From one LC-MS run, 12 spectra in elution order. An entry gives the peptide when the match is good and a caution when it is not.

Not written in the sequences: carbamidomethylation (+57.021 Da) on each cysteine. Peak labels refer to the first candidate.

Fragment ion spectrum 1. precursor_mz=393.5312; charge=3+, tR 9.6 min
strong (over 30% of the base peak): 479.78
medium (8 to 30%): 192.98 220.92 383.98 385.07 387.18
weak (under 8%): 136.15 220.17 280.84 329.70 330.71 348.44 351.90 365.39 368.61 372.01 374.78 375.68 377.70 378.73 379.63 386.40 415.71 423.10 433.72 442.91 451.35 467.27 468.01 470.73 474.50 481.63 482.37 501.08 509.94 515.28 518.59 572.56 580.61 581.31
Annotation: no assignments
Best match: none found

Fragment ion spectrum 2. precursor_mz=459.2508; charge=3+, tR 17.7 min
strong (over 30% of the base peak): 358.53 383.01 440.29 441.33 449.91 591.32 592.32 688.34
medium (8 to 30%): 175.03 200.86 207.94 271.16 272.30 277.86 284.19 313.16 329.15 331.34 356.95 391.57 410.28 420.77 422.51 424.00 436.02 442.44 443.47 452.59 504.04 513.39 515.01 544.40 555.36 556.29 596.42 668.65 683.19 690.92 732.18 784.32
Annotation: no assignments
Best match: no reliable match

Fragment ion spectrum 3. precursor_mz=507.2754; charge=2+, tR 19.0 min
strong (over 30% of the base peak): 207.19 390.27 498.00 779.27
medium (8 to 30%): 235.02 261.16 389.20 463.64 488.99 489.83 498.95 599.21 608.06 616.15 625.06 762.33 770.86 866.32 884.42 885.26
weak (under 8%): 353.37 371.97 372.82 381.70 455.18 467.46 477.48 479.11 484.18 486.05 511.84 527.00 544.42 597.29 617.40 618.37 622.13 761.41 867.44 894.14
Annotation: 261.16 y2 +NK | 389.20 y3 +K | 616.15 y5 +NL | 779.27 y6 +Y | 390.27 y6(2+) | 463.64 y7(2+) +F | 235.02 b2 +SF | 625.06 b5 +YNL | 599.21 y5-17 | 761.41 y6-18 | 762.33 y6-17 | 608.06 b5-17 | 207.19 a2 | 597.29 a5 | 498.00 p-18(2+)
Best match: SFYNLKNK
Estimated confidence: 98%
Other candidates: none in contention
Formula: C47H72N12O13; Error: +2.0 ppm; Protein match: Enolase (eno, A0A2T5IN80); Location: 425-432

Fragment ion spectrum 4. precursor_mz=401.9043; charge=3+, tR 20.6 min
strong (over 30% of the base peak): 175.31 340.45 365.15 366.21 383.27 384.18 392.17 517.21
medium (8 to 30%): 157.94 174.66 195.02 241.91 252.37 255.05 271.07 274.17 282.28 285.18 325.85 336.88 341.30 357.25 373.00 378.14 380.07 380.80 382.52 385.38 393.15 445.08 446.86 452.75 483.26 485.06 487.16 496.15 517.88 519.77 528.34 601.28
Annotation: no assignments
Best match: not identified

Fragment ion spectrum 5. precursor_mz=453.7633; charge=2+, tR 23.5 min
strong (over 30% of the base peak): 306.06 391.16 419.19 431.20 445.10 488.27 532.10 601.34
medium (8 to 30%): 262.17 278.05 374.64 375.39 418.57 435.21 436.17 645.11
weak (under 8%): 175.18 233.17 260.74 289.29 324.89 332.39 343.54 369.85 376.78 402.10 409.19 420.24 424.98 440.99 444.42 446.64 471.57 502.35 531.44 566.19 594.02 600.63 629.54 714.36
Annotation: no assignments
Best match: no peptide assigned

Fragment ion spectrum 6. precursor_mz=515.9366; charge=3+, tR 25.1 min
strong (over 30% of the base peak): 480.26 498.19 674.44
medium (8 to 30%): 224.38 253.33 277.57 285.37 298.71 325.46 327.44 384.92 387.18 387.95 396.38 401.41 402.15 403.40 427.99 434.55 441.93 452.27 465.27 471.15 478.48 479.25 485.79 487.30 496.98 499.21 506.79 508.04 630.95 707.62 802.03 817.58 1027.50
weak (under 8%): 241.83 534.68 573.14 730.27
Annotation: no assignments
Best match: no reliable match

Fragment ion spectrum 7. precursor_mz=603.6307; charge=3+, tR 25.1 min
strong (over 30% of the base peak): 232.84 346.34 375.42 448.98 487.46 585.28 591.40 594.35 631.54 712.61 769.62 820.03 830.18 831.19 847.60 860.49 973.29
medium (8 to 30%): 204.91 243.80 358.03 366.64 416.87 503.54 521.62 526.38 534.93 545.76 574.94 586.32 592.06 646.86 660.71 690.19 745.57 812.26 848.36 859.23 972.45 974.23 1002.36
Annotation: no assignments
Best match: unknown

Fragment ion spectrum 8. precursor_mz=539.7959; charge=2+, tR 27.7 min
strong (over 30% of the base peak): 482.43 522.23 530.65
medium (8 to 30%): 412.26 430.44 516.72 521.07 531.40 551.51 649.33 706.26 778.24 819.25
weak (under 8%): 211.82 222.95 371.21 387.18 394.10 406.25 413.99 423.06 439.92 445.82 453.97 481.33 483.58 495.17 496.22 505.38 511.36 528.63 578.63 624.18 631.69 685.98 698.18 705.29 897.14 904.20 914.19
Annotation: 649.33 y5 | 778.24 y6 +E | 482.43 y8(2+) +GK | 430.44 b4 | 706.26 b6 +FE | 819.25 b7 +I | 412.26 b4-18 | 530.65 p-18(2+)
Best match: DGKEFEILK
Estimated confidence: 95%
Other candidates: none in contention
Formula: C49H79N11O16; Error: +6.1 ppm; Protein match: Exopolysaccharide biosynthesis polyprenyl glycosylphosphotransferase (C8U37_106172, A0A2T5IMJ7); Location: 298-306

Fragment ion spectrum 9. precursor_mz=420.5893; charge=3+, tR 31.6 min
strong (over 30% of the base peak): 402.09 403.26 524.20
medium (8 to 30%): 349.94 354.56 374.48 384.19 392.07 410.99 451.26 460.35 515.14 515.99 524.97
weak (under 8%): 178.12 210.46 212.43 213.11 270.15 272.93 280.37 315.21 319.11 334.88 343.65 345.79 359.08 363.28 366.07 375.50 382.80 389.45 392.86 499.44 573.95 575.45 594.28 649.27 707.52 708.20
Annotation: no assignments
Best match: no confident match

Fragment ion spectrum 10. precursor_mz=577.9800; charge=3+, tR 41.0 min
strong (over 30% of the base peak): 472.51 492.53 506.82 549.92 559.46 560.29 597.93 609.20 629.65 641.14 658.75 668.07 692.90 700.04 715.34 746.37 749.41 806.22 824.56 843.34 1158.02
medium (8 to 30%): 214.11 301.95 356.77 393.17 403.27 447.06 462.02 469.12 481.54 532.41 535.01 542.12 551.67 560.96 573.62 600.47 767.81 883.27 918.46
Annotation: no assignments
Best match: no reliable match

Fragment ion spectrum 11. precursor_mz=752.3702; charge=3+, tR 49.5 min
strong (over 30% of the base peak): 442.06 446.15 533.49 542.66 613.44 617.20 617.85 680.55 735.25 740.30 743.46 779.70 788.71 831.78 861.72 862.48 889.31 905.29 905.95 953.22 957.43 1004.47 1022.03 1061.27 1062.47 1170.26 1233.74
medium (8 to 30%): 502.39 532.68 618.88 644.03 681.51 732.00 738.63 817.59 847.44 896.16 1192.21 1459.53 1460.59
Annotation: no assignments
Best match: unidentified

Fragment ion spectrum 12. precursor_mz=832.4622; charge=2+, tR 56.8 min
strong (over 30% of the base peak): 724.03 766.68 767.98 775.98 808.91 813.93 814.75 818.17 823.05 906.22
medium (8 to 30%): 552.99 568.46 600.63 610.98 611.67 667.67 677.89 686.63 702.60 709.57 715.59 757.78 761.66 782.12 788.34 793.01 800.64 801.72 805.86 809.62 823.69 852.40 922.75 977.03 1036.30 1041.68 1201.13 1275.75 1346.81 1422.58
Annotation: no assignments
Best match: no confident match

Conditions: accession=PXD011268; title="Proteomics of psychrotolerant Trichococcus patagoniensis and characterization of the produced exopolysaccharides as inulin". Species of origin: Trichococcus patagoniensis. The study examines cold adaptation in the psychrotolerant bacterium Trichococcus patagoniensis, which grows best at 30 °C but can grow below 0 °C and produces exopolysaccharide in the cold. Proteomes of cells grown at 0 °C and 30 °C were compared in quadruplicate cultures. Each sample was split into 4 gel slices, and the exopolysaccharide was characterised. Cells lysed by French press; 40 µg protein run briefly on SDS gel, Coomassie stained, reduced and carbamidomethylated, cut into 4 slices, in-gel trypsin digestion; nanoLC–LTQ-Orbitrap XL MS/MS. Recorded for this sample: strain: DSM 18806T; material: cells; treatment: growth at 30 °C; extract: French press lysate, in-gel tryptic digest; fraction: gel slice b. The protein sample was treated with trypsin for digestion. Precursors were fragmented using CID. Fragments were measured at unit resolution, so match them within 0.5 m/z.